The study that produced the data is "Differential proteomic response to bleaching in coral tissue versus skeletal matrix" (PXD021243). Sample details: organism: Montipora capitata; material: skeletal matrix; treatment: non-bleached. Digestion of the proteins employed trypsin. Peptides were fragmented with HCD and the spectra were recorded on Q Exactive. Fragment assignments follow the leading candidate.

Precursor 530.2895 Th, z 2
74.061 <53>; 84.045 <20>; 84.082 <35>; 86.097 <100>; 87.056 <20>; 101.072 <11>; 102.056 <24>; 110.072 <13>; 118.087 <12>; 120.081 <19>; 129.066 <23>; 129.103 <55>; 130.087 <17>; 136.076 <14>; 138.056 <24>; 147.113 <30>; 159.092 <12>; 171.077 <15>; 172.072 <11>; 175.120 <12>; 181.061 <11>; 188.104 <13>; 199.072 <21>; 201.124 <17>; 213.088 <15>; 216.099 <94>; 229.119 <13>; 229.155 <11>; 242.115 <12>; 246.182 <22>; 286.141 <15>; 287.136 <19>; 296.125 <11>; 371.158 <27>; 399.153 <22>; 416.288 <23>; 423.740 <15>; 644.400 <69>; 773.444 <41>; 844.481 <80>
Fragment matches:
147.11 → y1 +K
246.18 → y2 +V
416.29 → y4 +GL
644.40 → y6 +ID
773.44 → y7 +E
844.48 → y8 +A
216.10 → b2 +TN
287.14 → b3 +A
129.10 → y1-H2O
130.09 → y1-NH3
229.16 → y2-NH3
199.07 → b2-NH3
399.15 → b4-NH3
74.06 → a1
188.10 → a2
201.12 → internal ID-CO
229.12 → internal ID
286.14 → internal IDG
84.05 → immonium E-H2O
84.08 → immonium K-NH3
86.10 → immonium L/I
87.06 → immonium N
102.06 → immonium E
Top candidate: TNAEIDGLVK - near certain
Precursor error: +3.4 ppm